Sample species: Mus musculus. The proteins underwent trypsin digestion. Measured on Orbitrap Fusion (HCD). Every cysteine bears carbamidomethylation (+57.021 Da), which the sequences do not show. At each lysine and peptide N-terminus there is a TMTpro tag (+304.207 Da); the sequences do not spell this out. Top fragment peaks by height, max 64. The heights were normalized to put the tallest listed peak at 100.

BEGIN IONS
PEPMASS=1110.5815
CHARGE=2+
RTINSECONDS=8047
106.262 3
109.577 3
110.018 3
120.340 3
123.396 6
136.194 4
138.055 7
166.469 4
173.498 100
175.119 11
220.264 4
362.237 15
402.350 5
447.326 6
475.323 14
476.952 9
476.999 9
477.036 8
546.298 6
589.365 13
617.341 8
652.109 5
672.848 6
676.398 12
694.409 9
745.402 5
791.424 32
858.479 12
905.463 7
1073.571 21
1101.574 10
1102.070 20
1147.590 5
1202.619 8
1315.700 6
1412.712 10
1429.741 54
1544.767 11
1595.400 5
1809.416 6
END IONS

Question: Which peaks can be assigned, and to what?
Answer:
y1 175.119
y5 546.298
y6 617.341
y7 745.402
y8 858.479
y10 1073.571
y11 1202.619
y12 1315.700
y13 1429.741
y14 1544.767
b1 362.237
b2 475.323
b3 589.365
b4 676.398
b5 791.424
b6 905.463
b8 1147.590
y13-NH3 1412.712
a2 447.326
p-H2O(2+) 1101.574
p-NH3(2+) 1102.070

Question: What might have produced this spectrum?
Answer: GINSN(deam)NLESQLQATQAAR
Conf.: confident

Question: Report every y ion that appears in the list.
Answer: y1, y5, y6, y7, y8, y10, y11, y12, y13 and y14.